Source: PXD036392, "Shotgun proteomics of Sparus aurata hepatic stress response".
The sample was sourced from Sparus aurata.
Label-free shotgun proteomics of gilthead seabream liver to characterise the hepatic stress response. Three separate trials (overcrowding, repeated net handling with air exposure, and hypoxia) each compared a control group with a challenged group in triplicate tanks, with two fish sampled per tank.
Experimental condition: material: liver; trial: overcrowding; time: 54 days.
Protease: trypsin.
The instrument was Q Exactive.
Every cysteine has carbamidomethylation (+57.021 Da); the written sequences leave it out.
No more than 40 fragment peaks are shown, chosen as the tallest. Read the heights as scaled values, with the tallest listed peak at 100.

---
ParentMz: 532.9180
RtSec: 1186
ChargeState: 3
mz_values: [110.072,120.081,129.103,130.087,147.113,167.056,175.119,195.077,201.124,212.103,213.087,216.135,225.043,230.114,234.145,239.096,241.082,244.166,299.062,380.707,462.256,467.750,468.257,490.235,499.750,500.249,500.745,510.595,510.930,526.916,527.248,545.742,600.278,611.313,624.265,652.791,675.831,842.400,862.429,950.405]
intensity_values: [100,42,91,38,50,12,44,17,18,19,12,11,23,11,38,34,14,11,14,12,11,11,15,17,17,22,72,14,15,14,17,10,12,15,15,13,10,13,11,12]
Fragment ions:
* 147.11 = y1 +K
* 234.15 = y2 +S
* 462.26 = y4 +EV
* 842.40 = y7 +NEH
* 490.24 = y8^2 +H
* 129.10 = y1-H2O
* 130.09 = y1-NH3
* 216.14 = y2-H2O
* 241.08 = b2-NH3
* 600.28 = b5-H2O
* 230.11 = a2
* 526.92 = parent-H2O^3
* 527.25 = parent-NH3^3
* 110.07 = imm(H)
* 120.08 = imm(F)
ID: QEVFNHNEHEVSK
How sure: 0.90
Alternatives: none
Modifications: none
Molecular formula: C68H101N21O24
Theoretical neutral mass: 1595.7328 Da
Intensity explained: 51%
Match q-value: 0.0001
Protein match: Pre-mRNA-processing factor 39 (PRPF39, A0A671YNW2)
Protein's organism: Sparus aurata
Observed mass: 1595.732 Da
Stretches of unproven order: Q1-N5, N7-H9, E10-V11